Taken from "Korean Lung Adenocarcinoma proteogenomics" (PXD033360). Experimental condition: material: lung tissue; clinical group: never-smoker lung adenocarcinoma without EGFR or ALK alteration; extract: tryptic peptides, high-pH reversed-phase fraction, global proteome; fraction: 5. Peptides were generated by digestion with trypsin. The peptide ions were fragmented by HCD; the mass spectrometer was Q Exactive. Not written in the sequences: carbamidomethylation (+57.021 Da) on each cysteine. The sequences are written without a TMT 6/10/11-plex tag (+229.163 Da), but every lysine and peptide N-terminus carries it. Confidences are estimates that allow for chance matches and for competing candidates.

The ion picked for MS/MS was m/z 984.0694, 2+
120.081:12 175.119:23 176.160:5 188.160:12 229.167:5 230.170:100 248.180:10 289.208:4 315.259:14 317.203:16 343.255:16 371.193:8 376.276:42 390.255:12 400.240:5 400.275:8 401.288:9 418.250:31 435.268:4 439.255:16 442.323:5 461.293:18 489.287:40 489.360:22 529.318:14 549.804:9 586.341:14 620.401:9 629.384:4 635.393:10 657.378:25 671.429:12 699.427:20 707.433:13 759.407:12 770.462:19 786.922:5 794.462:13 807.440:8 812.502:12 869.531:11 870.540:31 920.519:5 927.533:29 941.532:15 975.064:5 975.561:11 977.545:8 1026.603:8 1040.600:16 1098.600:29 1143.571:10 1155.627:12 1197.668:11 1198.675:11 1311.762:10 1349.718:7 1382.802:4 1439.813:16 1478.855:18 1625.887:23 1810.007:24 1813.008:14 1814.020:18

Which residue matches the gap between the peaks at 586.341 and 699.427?
Gap 113.086: leucine or isoleucine (L/I), residue mass 113.084.

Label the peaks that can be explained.
cleaved tag (230.170), y1 (376.276), b3 (489.287), b2 (418.250), b7 (927.533), y2 (489.360), b5 (699.427), a3 (461.293), y11 (1478.855), y7 (1040.600), int(PLLD) (439.255), b1 (317.203), y6 (941.532), b4 (586.341), y5 (794.462), y4 (707.433), b6 (812.502), a2 (390.255), y8 (1155.627), immonium F (120.081), a5 (671.429), precursor-NH3++ (975.561), y3 (620.401), b8 (1026.603), b2-H2O (400.240), precursor-H2O++ (975.064), a1 (289.208)

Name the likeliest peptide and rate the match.
STAPLLDVFSSMLK 99%

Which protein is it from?
Death-inducer obliterator 1 (DIDO1, Q9BTC0), residues 825 to 838.

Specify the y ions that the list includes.
y1, y2, y3, y4, y5, y6, y7, y8 and y11.

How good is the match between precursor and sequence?
The m/z calculates to 984.0680, so the error is +1.4 ppm.

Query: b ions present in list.
b1, b2, b3, b4, b5, b6, b7 and b8.